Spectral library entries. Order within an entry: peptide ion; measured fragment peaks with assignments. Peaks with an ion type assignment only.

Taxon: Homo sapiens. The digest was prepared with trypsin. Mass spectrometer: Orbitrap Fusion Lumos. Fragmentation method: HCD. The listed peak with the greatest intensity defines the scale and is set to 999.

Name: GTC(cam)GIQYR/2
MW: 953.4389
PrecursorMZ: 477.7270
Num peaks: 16
101.071 327 imm(Q)
131.082 516 a2
133.043 999 imm(C(cam))
136.076 116 imm(Y)
141.066 401 b2-H2O
158.092 254 y1-NH3
159.077 692 b2
175.119 745 y1
301.096 179 b3-H2O
331.143 139 C(cam)GI internal
338.182 304 y2
449.214 156 y7(2+)
466.240 595 y3
579.326 308 y4
636.346 963 y5
796.378 578 y6
ID confidence: confident

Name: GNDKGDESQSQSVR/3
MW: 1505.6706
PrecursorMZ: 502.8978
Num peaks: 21
101.072 555 imm(Q)
102.056 439 imm(E)
112.088 42 imm(R-NH3)
155.046 67 b2-NH3
158.093 49 y1-NH3
172.072 183 b2
175.120 532 y1
274.188 61 y2
361.221 529 y3
398.173 39 b4-NH3
416.183 40 DKGD internal
472.257 63 y4-NH3
489.281 385 y4
559.286 63 y5-NH3
576.312 999 y5
587.244 183 b6
687.344 122 y6-NH3
698.275 43 b7-H2O
704.373 126 y6
716.285 254 b7
803.324 58 b8
ID confidence: confident